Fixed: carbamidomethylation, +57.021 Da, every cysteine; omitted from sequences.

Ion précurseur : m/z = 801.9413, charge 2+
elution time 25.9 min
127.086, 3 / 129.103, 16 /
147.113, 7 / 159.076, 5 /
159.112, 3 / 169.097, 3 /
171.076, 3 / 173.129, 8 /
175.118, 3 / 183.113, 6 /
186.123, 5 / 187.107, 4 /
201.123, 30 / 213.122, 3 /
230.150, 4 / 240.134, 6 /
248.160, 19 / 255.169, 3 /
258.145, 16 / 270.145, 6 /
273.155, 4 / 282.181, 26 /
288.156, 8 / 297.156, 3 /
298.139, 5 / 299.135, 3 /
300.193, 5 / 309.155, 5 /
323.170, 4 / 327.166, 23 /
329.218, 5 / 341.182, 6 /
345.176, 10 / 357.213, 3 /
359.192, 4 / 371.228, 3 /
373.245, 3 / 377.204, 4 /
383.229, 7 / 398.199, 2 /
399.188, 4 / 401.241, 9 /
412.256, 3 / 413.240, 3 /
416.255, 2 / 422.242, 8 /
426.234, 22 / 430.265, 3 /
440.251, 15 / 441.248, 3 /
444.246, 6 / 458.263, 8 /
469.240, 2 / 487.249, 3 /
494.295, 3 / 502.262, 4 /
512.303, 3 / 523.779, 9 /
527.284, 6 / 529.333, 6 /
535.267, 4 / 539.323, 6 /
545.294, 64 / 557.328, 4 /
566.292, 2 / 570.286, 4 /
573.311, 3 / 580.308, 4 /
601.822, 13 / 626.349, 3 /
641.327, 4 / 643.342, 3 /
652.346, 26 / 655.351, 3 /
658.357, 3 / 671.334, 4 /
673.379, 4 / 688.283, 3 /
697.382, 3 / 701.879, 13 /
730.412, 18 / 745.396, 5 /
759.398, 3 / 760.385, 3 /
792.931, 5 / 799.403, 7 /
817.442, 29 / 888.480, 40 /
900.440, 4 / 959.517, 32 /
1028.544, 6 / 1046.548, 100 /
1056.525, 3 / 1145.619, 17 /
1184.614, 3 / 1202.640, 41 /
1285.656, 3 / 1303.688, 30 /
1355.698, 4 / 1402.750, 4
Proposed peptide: LSVTGVSAASGKPAETK
Estimated confidence: 99%
Chemical formula: C68H119N19O25 | Theoretical neutral mass: 1601.8625 Da | Share of listed intensity explained: 81% | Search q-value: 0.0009 | Neutral mass: 1601.868 Da
Fragment matches: 129.103 [y_1-H2O+], 147.113 [y_1+], 159.076 [int TG], 159.112 [int SV-CO], 169.097 [int PA], 173.129 [a_2+], 183.113 [b_2-H2O+], 186.123 [int GK], 187.107 [int SV], 201.123 [b_2+], 230.150 [y_2-H2O+], 240.134 [int VTG-H2O], 248.160 [y_2+], 258.145 [int VTG], 270.145 [int SVT-H2O], 273.155 [int SGK], 282.181 [b_3-H2O+], 288.156 [int SVT], 298.139 [int PAE], 300.193 [b_3+], 345.176 [int SVTG], 357.213 [int VTGV], 359.192 [y_3-H2O+], 373.245 [a_4+], 377.204 [y_3+], 383.229 [b_4-H2O+], 399.188 [int PAET], 401.241 [b_4+], 426.234 [int KPAE], 430.265 [a_5+], 440.251 [b_5-H2O+], 458.263 [b_5+], 523.779 [y_11++], 527.284 [y_5-H2O+], 529.333 [a_6+], 539.323 [b_6-H2O+], 545.294 [y_5+], 557.328 [b_6+], 573.311 [y_12++], 601.822 [y_13++], 626.349 [b_7-H2O+], 643.342 [y_14-H2O++], 652.346 [y_14++], 697.382 [b_8-H2O+], 701.879 [y_15++], 730.412 [y_7+], 745.396 [y_16++], 792.931 [p-H2O++], 817.442 [y_8+], 888.480 [y_9+], 959.517 [y_10+], 1028.544 [y_11-H2O+], 1046.548 [y_11+], 1145.619 [y_12+], 1202.640 [y_13+], 1303.688 [y_14+], 1402.750 [y_15+]

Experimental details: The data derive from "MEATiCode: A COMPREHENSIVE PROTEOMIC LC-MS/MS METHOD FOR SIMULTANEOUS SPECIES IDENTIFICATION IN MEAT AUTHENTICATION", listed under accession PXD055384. The study develops a proteomic LC-MS/MS workflow and a database of species-specific peptides to identify beef, pork, chicken, lamb and other species in raw, processed and cooked meat products for fraud detection. Only one run, a meat mixture, is in this dataset. The sample: extract: ammonium bicarbonate protein extract, tryptic digest. Digestion was done with trypsin. Instrument = Q Exactive; fragmentation = HCD.